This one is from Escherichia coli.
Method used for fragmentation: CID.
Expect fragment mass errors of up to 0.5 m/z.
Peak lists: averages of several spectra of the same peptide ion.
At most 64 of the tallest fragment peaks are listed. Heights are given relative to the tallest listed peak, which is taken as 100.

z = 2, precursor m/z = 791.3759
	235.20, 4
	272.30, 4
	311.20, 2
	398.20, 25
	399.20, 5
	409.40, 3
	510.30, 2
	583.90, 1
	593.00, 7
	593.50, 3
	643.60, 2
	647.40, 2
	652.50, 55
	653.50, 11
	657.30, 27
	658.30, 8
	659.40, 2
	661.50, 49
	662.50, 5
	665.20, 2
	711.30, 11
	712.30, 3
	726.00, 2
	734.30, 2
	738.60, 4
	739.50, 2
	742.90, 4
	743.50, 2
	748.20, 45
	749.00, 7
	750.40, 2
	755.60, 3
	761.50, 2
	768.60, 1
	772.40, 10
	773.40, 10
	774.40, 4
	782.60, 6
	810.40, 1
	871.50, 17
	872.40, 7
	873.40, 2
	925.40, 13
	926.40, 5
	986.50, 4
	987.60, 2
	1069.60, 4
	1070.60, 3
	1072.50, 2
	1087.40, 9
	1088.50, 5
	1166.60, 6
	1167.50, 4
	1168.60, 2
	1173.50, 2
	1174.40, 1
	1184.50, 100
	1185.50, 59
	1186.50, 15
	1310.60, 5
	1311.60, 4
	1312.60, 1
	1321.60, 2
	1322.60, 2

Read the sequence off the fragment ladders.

A neutral mass of 1580.737 Da follows from the precursor at m/z 791.3759 with charge 2+.

Here is the y series, read from the C-terminus and starting from water plus a proton (19.018):
y2 272.30: +253.28 = possibly P + R
y3 409.40: +137.10 = H
y4 510.30: +100.90 = T
y5 657.30: +147.00 = F
y6 772.40: +115.10 = D
y7 871.50: +99.10 = V
y8 986.50: +115.00 = D
y9 1087.40: +100.90 = T
y10 1184.50: +97.10 = P
y11 1321.60: +137.10 = H
End of the y ladder to MH+: 260.14 = possibly E + M, or F + L/I, or L/I + M(+15.99), or P + Y

Take a proton (1.007) as the start and read the b series from the N-terminus:
b? 398.20: +397.19 = a gap (residues unknown)
b? 711.30: +313.10 = a gap (residues unknown)
b? 810.40: +99.10 = V
b? 925.40: +115.00 = D
b? 1072.50: +147.10 = F
b? 1173.50: +101.00 = T
b? 1310.60: +137.10 = H
Mass difference, last b ion to MH+ minus H2O: 253.13 = possibly P + R

That gives {260.14}HPTDVDFTH{253.28}; these steps do not settle the rest.

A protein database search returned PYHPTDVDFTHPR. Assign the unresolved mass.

PY accounts for the 260.14 gap (calc. 260.116).
PR accounts for the 253.28 gap (calc. 253.154).
Whole peptide: calculated 1580.737 Da, measured 1580.737.

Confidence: 99%
Peak identities: 272.30 [y2] | 398.20 [b3] | 399.20 [b3 M+1] | 409.40 [y3] | 510.30 [y4] | 593.00 [y10²⁺] | 652.50 [y11-H2O²⁺] | 657.30 [y5] | 658.30 [y5 M+1] | 661.50 [y11²⁺] | 711.30 [b6] | 712.30 [b6 M+1] | 742.90 [y12²⁺] | 772.40 [y6] | 810.40 [b7] | 871.50 [y7] | 872.40 [y7 M+1] | 925.40 [b8] | 926.40 [b8 M+1] | 986.50 [y8] | 987.60 [y8 M+1] | 1069.60 [y9-H2O] | 1070.60 [y9-H2O M+1] | 1072.50 [b9] | 1087.40 [y9] | 1088.50 [y9 M+1] | 1166.60 [y10-H2O] | 1173.50 [b10] | 1174.40 [b10 M+1] | 1184.50 [y10] | 1185.50 [y10 M+1] | 1310.60 [b11] | 1311.60 [b11 M+1] | 1321.60 [y11] | 1322.60 [y11 M+1]